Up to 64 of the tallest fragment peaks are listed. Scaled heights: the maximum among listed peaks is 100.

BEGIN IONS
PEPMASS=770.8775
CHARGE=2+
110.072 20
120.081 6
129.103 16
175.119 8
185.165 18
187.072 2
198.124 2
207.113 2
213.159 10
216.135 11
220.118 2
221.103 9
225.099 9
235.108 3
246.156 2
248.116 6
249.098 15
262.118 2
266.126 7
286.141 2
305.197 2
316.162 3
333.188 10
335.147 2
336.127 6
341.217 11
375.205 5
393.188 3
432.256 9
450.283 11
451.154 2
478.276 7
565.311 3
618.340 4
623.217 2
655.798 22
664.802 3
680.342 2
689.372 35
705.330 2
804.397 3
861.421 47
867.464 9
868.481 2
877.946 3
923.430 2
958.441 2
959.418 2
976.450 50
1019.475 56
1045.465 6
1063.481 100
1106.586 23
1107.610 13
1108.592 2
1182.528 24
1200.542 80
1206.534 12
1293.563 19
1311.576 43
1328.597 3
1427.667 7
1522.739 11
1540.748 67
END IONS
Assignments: 175.119 is y1 +R, 246.156 is y2 +A, 333.188 is y3 +S, 432.256 is y4 +V, 618.340 is y5 +W, 689.372 is y6 +A, 804.397 is y7 +D, 861.421 is y8 +G, 976.450 is y9 +N(deam), 1063.481 is y10 +S, 1200.542 is y11 +H, 1328.597 is y12 +Q, 664.802 is y12^2, 1427.667 is y13 +V, 213.159 is b2 +IV, 341.217 is b3 +Q, 478.276 is b4 +H, 565.311 is b5 +S, 680.342 is b6 +N(deam), 923.430 is b9 +GDA, 316.162 is y3-NH3, 958.441 is y9-H2O, 959.418 is y9-NH3, 1045.465 is y10-H2O, 1182.528 is y11-H2O, 1311.576 is y12-NH3, 655.798 is y12-H2O^2, 705.330 is y13-H2O^2, 185.165 is a2, 450.283 is a4, 1540.748 is parent, 187.072 is internal-DA, 225.099 is internal-HS, 266.126 is internal-QH, 110.072 is Imm-H
Best match: IVQHSN(deam)GDAWVSAR
Confidence: 99%
Not ruled out: nothing close
Formula: C66H101N21O22; Calculated monoisotopic mass: 1539.7430 Da; Share of listed intensity explained: 72%; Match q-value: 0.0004; Protein match: Iron-sulfur cluster biogenesis chaperone, mitochondrial (BJF96_g2420, A0A2J8CSB9); Position in protein: 135-148; Taxon: Verticillium dahliae; Precursor neutral mass: 1539.740 Da; Residues the ladder does not order: none

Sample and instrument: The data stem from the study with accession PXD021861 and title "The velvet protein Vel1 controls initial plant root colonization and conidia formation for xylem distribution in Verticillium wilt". Species: Verticillium dahliae JR2. Recorded for this sample: strain: JR2; material: mycelium; medium: potato dextrose medium; time: 72 h growth; extract: GFP-Trap affinity pull-down. Cleavage enzyme: trypsin. Which instrument? Q Exactive HF. Processing: isotope clusters collapsed and converted to charge 1; other peaks left as measured.